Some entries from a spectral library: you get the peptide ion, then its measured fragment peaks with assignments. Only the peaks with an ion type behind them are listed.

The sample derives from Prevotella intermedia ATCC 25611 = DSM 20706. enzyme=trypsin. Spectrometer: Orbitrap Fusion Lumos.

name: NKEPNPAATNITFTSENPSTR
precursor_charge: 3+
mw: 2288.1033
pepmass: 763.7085
mz: [120.080, 175.118, 243.144, 362.207, 372.188, 460.251, 574.294, 583.284, 703.335, 790.368, 891.415, 1037.500, 1038.486, 1139.531]
intensity: [172, 649, 147, 252, 247, 269, 352, 138, 288, 661, 917, 234, 884, 999]
assignment: ["imm F", "y1", "b2", "internal ITF", "b3", "y4", "y5", "b5", "y6", "y7", "y8", "b10", "y9", "y10"]
Assignment confidence: very high

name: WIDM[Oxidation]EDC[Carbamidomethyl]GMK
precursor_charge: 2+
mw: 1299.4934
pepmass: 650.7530
mz: [129.102, 130.086, 147.113, 159.091, 263.069, 272.175, 300.170, 335.174, 495.205, 610.234, 739.274, 822.311, 886.308, 937.337, 1001.334, 1050.421, 1114.418, 1115.422]
intensity: [78, 37, 80, 450, 29, 999, 76, 69, 213, 139, 115, 87, 90, 518, 453, 141, 108, 115]
assignment: ["y1-H2O", "y1-NH3", "y1", "imm W", "internal DM[Oxidation]", "a2", "b2", "y3", "y4", "y5", "y6", "y7-CH4SO", "y7", "y8-CH4SO", "y8", "y9-CH4SO", "y9", "y9+i"]
Assignment confidence: very high

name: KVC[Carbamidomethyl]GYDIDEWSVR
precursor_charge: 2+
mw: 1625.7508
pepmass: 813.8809
mz: [101.107, 136.075, 159.091, 175.119, 218.059, 228.171, 361.218, 381.121, 496.149, 547.299, 608.286, 676.340, 791.369, 805.372, 904.452, 1019.478, 1182.537, 1239.561, 1382.568, 1399.591, 1498.658]
intensity: [65, 212, 91, 226, 66, 78, 95, 105, 204, 182, 75, 335, 323, 75, 355, 355, 177, 548, 81, 999, 329]
assignment: ["a1", "imm Y", "imm W", "y1", "internal C[Carbamidomethyl]G", "b2", "y3", "internal C[Carbamidomethyl]GY", "internal C[Carbamidomethyl]GYD", "y4", "b5", "y5", "y6", "prec-NH3²⁺", "y7", "y8", "y9", "y10", "y11-NH3", "y11", "y12"]
Assignment confidence: very high

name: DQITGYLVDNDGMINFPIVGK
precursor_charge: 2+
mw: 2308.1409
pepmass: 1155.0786
mz: [129.102, 136.076, 204.134, 216.097, 226.082, 244.093, 303.203, 310.210, 322.140, 357.177, 435.224, 513.339, 660.407, 678.307, 774.453, 887.539, 1075.594]
intensity: [143, 151, 308, 151, 219, 348, 388, 103, 235, 217, 145, 999, 284, 117, 205, 137, 216]
assignment: ["y1-H2O", "imm Y", "y2", "a2", "b2-H2O", "b2", "y3", "internal PIV", "internal TGY", "b3", "internal ITGY", "y5", "y6", "b6", "y7", "y8", "y10"]
Assignment confidence: very high